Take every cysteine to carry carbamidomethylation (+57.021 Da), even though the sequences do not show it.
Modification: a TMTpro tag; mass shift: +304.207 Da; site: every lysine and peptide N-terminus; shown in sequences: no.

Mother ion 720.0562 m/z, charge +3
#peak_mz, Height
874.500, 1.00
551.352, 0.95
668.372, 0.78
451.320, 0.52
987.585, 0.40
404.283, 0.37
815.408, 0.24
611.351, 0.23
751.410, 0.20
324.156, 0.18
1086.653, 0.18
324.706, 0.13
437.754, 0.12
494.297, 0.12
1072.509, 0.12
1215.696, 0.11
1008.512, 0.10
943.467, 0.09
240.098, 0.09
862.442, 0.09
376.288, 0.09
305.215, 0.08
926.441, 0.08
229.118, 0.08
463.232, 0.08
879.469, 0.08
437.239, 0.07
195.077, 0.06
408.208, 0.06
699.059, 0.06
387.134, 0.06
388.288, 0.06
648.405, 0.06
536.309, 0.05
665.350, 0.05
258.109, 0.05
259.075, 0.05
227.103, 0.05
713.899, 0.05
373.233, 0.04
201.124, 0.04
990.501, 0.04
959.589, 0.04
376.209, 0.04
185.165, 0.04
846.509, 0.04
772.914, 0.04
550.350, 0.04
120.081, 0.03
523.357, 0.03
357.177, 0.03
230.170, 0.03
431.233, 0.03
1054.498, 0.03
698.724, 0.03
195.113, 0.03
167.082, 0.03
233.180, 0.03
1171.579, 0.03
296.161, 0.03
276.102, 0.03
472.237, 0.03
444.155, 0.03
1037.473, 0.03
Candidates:
1) VFPPEIVEQM[+15.9949]GCK (prob. 0.99)
Molecular formula: C84[13C]14H158N18[15N]4O27S2
Share of listed intensity explained: 85%
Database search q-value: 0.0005
Source protein: Vesicle-fusing ATPase (Nsf, P46460)
Organism: Mus musculus
Order taken from the database: P4-E5
Explained peaks: 874.50 = b5; 551.35 = b2; 668.37 = y3; 451.32 = y1; 987.59 = b6; 404.28 = b1; 815.41 = y4; 611.35 = y2; 751.41 = y4-CH4SO; 324.16 = int PPE; 1086.65 = b7; 1072.51 = y6; 1215.70 = b8; 1008.51 = y6-CH4SO; 943.47 = y5; 240.10 = int EQ-H2O; 376.29 = a1; 305.22 = whole tag; 926.44 = y5-NH3; 229.12 = int VE; 879.47 = y5-CH4SO; 437.24 = int PPEI; 408.21 = y4++; 699.06 = parent-CH4SO+++ iso1; 648.41 = b3; 536.31 = int PPEIV; 665.35 = int PPEIVE; 258.11 = int EQ; 227.10 = int PE; 201.12 = int VE-CO; 959.59 = a6; 376.21 = y4-CH4SO++; 846.51 = a5; 120.08 = F immonium; 523.36 = a2; 357.18 = int VEQ; 1054.50 = y6-H2O; 698.72 = parent-CH4SO+++; 195.11 = int PP; 1171.58 = y7; 276.10 = int QM[+15.9949]; 472.24 = y5++

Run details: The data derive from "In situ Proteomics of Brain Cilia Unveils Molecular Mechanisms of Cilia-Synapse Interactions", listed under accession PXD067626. The sample material stems from Mus musculus. Sample details: extract: streptavidin-enriched biotinylated proteins; fraction: fraction 8. The peptides come from proteins digested with trypsin. The technique used to fragment the peptides was HCD.